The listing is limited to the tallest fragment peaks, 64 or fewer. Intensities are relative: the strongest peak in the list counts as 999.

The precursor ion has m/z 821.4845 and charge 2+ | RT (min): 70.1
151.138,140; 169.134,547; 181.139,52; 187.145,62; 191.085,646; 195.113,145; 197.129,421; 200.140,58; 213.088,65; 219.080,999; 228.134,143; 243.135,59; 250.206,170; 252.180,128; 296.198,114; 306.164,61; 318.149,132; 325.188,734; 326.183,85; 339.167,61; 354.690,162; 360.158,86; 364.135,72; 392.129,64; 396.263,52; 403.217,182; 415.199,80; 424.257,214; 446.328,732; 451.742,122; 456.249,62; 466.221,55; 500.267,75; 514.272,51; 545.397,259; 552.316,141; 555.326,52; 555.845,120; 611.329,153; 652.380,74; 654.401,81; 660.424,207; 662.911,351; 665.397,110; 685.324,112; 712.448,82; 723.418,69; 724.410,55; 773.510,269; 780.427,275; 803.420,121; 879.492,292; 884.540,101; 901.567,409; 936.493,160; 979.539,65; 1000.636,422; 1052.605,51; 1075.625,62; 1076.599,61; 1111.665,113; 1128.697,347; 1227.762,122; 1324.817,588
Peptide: SMVPVQVQLDVPVVK[+4.0251] [near certain, 99%]
Elemental formula: C74H124[2H]4N18O21S
Calculated monoisotopic mass: 1640.9473 Da
Intensity explained: 74%
Order not fixed by the main ion series: S1-M2, P12-V13
Identified fragments: 151.138 is y1, 250.206 is y2, 446.328 is y4, 545.397 is y5, 660.424 is y6, 773.510 is y7, 901.567 is y8, 1000.636 is y9, 1128.697 is y10, 1227.762 is y11, 1324.817 is y12, 662.911 is y12 2+, 712.448 is y13 2+, 219.080 is b2, 318.149 is b3, 415.199 is b4, 514.272 is b5, 884.540 is y8-NH3, 1111.665 is y10-NH3, 555.845 is y10-H2O 2+, 654.401 is y12-NH3 2+, 191.085 is a2, 169.134 is int VP-CO, 197.129 is int VP, 200.140 is int VQ-CO, 228.134 is int VQ, 296.198 is int VPV, 325.188 is int PVQ, 424.257 is int VPVQ, 456.249 is int VQLD, 552.316 is int PVQVQ, 665.397 is int PVQVQL

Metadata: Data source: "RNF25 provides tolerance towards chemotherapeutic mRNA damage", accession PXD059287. The analysed material came from Homo sapiens. Recorded for this sample: strain: HAP1; material: cells; dose: 5 µM; time: 4 hours; extract: diGly (ubiquitin remnant) peptide enrichment. Proteins were proteolysed with trypsin. For these measurements the instrument was Q Exactive Plus and fragmentation was done by HCD.